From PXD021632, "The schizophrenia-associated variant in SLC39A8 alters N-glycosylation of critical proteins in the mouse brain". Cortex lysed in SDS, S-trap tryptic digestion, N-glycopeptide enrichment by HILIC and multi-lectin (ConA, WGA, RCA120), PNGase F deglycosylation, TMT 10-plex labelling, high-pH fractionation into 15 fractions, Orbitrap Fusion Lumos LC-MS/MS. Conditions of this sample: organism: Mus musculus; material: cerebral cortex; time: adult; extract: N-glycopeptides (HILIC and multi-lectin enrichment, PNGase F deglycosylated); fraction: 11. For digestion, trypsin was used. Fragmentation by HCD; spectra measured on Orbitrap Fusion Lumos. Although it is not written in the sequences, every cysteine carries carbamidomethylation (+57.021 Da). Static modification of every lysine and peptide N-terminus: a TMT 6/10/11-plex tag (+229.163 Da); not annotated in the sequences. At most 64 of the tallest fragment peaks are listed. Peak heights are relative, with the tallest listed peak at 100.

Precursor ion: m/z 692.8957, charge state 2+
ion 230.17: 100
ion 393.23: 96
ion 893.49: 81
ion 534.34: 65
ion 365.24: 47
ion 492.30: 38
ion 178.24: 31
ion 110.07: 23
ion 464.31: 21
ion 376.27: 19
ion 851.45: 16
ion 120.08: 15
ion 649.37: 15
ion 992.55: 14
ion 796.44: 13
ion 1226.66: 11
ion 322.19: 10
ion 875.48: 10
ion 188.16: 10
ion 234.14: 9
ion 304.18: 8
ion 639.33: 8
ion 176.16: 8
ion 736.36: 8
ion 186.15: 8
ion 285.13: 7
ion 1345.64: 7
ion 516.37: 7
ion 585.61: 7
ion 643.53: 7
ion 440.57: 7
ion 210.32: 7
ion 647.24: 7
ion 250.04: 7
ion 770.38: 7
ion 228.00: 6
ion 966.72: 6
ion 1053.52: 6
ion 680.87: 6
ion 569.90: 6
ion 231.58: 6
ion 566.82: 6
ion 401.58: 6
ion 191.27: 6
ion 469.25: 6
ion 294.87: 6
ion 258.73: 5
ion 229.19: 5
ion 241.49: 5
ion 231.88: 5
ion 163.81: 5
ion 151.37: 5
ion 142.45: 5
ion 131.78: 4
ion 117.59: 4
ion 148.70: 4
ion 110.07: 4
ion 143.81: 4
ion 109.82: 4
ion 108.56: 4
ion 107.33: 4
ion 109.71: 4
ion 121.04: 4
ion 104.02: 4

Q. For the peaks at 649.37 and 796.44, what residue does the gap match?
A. The gap is 147.07, which matches phenylalanine (F), residue mass 147.07.

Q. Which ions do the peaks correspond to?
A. 376.27 y1 +K, 534.34 y3 +GT, 649.37 y4 +N(+0.98), 796.44 y5 +F, 893.49 y6 +P, 992.55 y7 +V, 393.23 b1 +Y, 492.30 b2 +V, 851.45 b5 +PFN(+0.98), 875.48 y6-H2O, 365.24 a1, 464.31 a2, 120.08 immonium F, 230.17 whole tag

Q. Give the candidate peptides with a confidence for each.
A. YVPFN(+0.98)GTK (0.99)

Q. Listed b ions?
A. b1, b2 and b5.

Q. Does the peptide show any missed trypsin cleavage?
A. Missed sites: 0.

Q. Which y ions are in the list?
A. y1, y3, y4, y5, y6 and y7.

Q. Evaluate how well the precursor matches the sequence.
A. The error is -2.6 ppm, given a calculated m/z of 692.8975.